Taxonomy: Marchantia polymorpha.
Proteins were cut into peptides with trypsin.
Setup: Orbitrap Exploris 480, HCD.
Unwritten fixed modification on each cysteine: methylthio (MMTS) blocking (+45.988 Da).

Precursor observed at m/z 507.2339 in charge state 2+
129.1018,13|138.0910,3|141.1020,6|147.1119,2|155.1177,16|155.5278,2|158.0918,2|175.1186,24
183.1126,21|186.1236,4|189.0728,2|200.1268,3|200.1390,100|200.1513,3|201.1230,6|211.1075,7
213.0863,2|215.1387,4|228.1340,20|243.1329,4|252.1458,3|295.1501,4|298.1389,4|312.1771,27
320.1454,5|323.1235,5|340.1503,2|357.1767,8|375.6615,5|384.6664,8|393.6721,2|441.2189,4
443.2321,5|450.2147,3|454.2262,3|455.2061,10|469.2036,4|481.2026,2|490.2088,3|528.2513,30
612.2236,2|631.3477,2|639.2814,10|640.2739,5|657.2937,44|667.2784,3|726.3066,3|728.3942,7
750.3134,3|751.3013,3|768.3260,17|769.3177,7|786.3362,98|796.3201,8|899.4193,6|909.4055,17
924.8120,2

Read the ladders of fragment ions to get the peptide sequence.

The precursor appears at m/z 507.2339 with charge 2+; its neutral mass is 1012.453 Da.

The y series goes from the C-terminus, and its starting value is water plus a proton (19.018):
y1 175.1186: +156.1008 = R
y2 312.1771: +137.0585 = H
y3 441.2189: +129.0418 = E
y4 528.2513: +87.0324 = S
y5 657.2937: +129.0424 = E
y6 786.3362: +129.0425 = E
y7 899.4193: +113.0831 = L/I
From: last y ion; to: whole peptide (MH+); difference: 114.04 = N

Reading from the N-terminal end, the b series starts at a proton (1.007):
b2 228.1340: +227.1267 = a gap (could be A + R, or L/I + N, or Q + V, in either order)
b3 357.1767: +129.0427 = E

Assigned peptide NLEESEHR, theoretical mass 1012.457 Da. The ladders do not distinguish L from I.

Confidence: 99%
Ion assignments: 158.0918 = y(1)-NH3, 175.1186 = y(1), 200.1390 = a(2), 211.1075 = b(2)-NH3, 215.1387 = int. LE-CO, 228.1340 = b(2), 243.1329 = int. LE, 295.1501 = y(2)-NH3, 312.1771 = y(2), 320.1454 = y(5)-H2O++, 340.1503 = b(3)-NH3, 357.1767 = b(3), 384.6664 = y(6)-H2O++, 393.6721 = y(6)++, 441.2189 = y(3), 450.2147 = y(7)++, 528.2513 = y(4), 639.2814 = y(5)-H2O, 640.2739 = y(5)-NH3, 657.2937 = y(5), 768.3260 = y(6)-H2O, 786.3362 = y(6), 899.4193 = y(7)